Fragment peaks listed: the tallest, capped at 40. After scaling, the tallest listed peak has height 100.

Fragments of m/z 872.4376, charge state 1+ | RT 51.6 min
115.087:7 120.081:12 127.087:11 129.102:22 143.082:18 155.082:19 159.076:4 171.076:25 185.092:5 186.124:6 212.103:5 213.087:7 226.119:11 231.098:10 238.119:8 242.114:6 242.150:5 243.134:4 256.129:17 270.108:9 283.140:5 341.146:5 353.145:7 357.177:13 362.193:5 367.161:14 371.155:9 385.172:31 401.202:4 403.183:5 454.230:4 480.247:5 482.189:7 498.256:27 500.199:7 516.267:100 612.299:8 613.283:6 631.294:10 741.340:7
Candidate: AAVDPGTEL [0.99]
Modified residues: none
Molecular formula: C37H61N9O15
Calculated mass: 871.4287 Da
Precursor error: +1.8 ppm
Explained intensity: 71%
Bonds covered: 7 of 8
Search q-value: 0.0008
Protein match: ATP-binding cassette sub-family C member 6 (ABCC6, O95255)
Position in protein: 1430-1438
Neutral mass: 871.430 Da
Identified fragments: 115.087 [a2+] | 127.087 [int(PG-CO)] | 143.082 [b2+] | 155.082 [int(PG)] | 159.076 [int(GT)] | 185.092 [int(DP-CO)] | 213.087 [int(DP)] | 231.098 [int(TE)] | 238.119 [int(PGT-H2O)] | 242.150 [b3+] | 243.134 [y2-H2O+] | 256.129 [int(PGT)] | 270.108 [int(DPG)] | 357.177 [b4+] | 362.193 [y3+] | 371.155 [int(DPGT)] | 385.172 [int(PGTE)] | 401.202 [y4-H2O+] | 454.230 [b5+] | 498.256 [y5-H2O+] | 516.267 [y5+] | 612.299 [b7+] | 613.283 [y6-H2O+] | 631.294 [y6+] | 741.340 [b8+]

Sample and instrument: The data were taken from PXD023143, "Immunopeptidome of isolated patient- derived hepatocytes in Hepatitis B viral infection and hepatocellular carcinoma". The material is from Homo sapiens. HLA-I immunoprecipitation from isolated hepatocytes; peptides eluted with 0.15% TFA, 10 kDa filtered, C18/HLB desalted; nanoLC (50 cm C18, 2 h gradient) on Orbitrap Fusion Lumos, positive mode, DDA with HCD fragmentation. The experiment did not involve protease digestion of the sample. The instrument was Orbitrap Fusion Lumos, and the fragmentation method was HCD.